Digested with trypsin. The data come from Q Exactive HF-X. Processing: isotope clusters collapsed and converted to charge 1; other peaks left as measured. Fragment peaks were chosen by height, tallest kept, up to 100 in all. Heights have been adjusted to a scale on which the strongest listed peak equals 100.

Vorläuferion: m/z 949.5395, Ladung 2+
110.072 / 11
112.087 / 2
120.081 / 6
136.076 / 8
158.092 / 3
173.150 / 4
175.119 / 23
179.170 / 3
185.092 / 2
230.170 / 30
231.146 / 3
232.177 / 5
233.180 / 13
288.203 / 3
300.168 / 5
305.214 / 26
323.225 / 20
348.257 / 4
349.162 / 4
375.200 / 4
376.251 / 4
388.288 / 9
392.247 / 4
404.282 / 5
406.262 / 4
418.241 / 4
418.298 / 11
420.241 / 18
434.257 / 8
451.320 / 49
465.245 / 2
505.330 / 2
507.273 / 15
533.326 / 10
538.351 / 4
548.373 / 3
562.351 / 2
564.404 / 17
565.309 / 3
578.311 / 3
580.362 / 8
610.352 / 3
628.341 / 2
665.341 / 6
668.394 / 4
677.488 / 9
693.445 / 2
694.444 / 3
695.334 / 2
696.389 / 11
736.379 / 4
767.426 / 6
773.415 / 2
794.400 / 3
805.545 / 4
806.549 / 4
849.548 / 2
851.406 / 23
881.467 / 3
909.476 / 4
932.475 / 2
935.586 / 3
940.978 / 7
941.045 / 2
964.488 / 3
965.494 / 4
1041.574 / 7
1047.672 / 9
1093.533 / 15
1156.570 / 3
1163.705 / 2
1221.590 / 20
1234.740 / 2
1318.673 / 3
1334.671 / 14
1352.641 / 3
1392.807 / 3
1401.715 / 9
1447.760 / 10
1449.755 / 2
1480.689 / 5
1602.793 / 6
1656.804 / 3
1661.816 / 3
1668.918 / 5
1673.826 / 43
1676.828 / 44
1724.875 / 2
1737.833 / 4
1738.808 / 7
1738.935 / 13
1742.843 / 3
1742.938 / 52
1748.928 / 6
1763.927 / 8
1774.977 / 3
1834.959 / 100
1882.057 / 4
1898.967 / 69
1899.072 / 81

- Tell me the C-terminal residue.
  K (lysine).

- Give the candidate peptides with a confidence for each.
  [TMTpro]-SDASADLEQLLK[TMTpro]
Conf.: confident, 99%

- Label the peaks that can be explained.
  y1 at 451.320; y2 at 564.404; y3 at 677.488; y4 at 805.545; y6 at 1047.672; b1 at 392.247; b2 at 507.273; b3 at 578.311; b4 at 665.341; b5 at 736.379; b6 at 851.406; b7 at 964.488; b8 at 1093.533; b9 at 1221.590; b10 at 1334.671; b11 at 1447.760; whole tag at 305.214; y4 isotope at 806.549; b7 isotope at 965.494

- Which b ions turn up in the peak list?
  b1, b2, b3, b4, b5, b6, b7, b8, b9, b10 and b11.

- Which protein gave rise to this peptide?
  Golgin subfamily B member 1-like (LOC103068168, A0A9F5J1U6), residues 300 to 311.

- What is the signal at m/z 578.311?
  Peak at m/z 578.311, assigned b3: the first 3 residues (SDA), charge 1+.